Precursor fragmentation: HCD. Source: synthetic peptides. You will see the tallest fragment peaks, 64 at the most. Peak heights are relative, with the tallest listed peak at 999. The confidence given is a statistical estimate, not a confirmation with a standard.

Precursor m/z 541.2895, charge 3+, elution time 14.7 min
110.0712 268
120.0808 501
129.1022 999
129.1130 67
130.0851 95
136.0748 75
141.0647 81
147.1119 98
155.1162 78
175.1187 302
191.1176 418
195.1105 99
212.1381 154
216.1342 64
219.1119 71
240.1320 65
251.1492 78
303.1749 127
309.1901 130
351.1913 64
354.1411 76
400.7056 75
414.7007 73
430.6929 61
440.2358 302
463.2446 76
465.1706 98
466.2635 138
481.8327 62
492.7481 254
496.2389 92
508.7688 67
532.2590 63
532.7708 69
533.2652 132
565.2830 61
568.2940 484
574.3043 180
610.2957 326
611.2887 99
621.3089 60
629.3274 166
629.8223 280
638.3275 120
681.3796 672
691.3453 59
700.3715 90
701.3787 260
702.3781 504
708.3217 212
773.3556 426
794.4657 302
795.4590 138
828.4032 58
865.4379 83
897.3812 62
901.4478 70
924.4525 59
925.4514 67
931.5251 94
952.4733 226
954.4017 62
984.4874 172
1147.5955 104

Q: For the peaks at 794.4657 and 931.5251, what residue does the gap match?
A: The spacing comes out at 137.0594. That corresponds to histidine (H), residue mass 137.0589.

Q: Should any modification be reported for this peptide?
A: No, there is none to report.

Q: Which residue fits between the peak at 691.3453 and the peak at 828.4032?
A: For a gap of 137.0579, the match is histidine (H), with residue mass 137.0589.

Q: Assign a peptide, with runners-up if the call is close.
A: AFKQSEHLIQHQR [high, 99%]

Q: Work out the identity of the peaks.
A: y1 175.1187, y2 303.1749, y3 440.2358, y4 568.2940, y5 681.3796, y6 794.4657, y7 931.5251, y7++ 466.2635, y9 1147.5955, y9++ 574.3043, y10++ 638.3275, y11++ 702.3781, b2 219.1119, b6 691.3453, b7 828.4032, b7++ 414.7007, y10-H2O++ 629.3274, y10-NH3++ 629.8223, b8-NH3 924.4525, a2 191.1176, internal-HL 251.1492, internal-SEH 354.1411, imm. H 110.0712, imm. F 120.0808, imm. R 129.1130, b8-NH3 13C 925.4514

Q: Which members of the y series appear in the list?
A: y1, y2, y3, y4, y5, y6, y7, y9, y10 and y11.

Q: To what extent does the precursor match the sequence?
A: Using the theoretical m/z of 541.2901, one obtains an error of -1.1 ppm.

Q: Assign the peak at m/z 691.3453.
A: m/z 691.3453, ion b6, the first 6 residues (AFKQSE), charge 1+.